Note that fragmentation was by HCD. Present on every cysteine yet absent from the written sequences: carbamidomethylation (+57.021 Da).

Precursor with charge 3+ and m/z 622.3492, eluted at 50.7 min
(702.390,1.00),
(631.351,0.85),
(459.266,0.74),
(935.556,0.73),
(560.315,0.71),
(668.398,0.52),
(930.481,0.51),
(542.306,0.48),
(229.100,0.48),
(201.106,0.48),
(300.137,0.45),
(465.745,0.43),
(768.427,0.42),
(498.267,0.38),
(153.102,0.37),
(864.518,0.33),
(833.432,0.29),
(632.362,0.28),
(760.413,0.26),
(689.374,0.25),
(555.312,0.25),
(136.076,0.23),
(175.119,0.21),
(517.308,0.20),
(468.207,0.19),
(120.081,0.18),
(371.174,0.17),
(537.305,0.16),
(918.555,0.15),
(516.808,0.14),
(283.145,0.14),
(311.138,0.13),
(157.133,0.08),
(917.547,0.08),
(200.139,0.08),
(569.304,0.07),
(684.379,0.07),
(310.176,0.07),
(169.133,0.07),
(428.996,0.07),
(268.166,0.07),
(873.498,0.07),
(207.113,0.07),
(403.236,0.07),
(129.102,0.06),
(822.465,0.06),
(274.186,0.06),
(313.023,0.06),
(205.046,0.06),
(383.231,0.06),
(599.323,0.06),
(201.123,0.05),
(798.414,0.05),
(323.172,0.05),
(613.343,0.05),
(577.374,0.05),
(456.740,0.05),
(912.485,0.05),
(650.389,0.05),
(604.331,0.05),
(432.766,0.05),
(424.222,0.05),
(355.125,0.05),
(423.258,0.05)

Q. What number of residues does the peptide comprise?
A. Residue count: 19.

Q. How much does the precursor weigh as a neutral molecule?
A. (m/z − 1.00728) × 3 = 1864.026 Da.

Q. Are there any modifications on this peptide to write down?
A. No modifications to list.

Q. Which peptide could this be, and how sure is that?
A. IPGSVTLPVAPMAATGQVR
Confidence in the match: firm, 99%

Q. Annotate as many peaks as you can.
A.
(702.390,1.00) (y7+),
(631.351,0.85) (y6+),
(459.266,0.74) (y4+),
(935.556,0.73) (b10+),
(560.315,0.71) (y5+),
(668.398,0.52) (b7+),
(930.481,0.51) (y9+),
(542.306,0.48) (y5-H2O+),
(229.100,0.48) (PM internal),
(201.106,0.48) (PM-CO internal),
(300.137,0.45) (APM internal),
(465.745,0.43) (y9++),
(768.427,0.42) (?),
(498.267,0.38) (?),
(153.102,0.37) (?),
(864.518,0.33) (b9+),
(833.432,0.29) (y8+),
(632.362,0.28) (?),
(760.413,0.26) (?),
(689.374,0.25) (?),
(555.312,0.25) (b6+),
(136.076,0.23) (?),
(175.119,0.21) (y1+),
(517.308,0.20) (?),
(468.207,0.19) (?),
(120.081,0.18) (?),
(371.174,0.17) (APMA internal),
(537.305,0.16) (b6-H2O+),
(918.555,0.15) (?),
(516.808,0.14) (?),
(283.145,0.14) (?),
(311.138,0.13) (?),
(157.133,0.08) (?),
(917.547,0.08) (b10-H2O+),
(200.139,0.08) (?),
(569.304,0.07) (?),
(684.379,0.07) (y7-H2O+),
(310.176,0.07) (?),
(169.133,0.07) (?),
(428.996,0.07) (?),
(268.166,0.07) (b3+),
(873.498,0.07) (?),
(207.113,0.07) (?),
(403.236,0.07) (?),
(129.102,0.06) (?),
(822.465,0.06) (?),
(274.186,0.06) (y2+),
(313.023,0.06) (?),
(205.046,0.06) (?),
(383.231,0.06) (?),
(599.323,0.06) (y12++),
(201.123,0.05) (VT internal),
(798.414,0.05) (?),
(323.172,0.05) (?),
(613.343,0.05) (y6-H2O+),
(577.374,0.05) (?),
(456.740,0.05) (y9-H2O++),
(912.485,0.05) (?),
(650.389,0.05) (b7-H2O+),
(604.331,0.05) (?),
(432.766,0.05) (?),
(424.222,0.05) (?),
(355.125,0.05) (?),
(423.258,0.05) (?)

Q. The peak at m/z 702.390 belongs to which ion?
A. The identity of the m/z 702.390 peak is y7+: the last 7 residues (AATGQVR), charge 1+.

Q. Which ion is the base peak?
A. m/z: 702.390 | Ion: y7+ | Description: the last 7 residues (AATGQVR), charge 1+

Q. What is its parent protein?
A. Aryl hydrocarbon receptor nuclear translocator 2 (ARNT2, Q9HBZ2), residues 16 to 34.

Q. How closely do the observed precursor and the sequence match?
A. Error in ppm: +0.9 (calculated m/z 622.3486).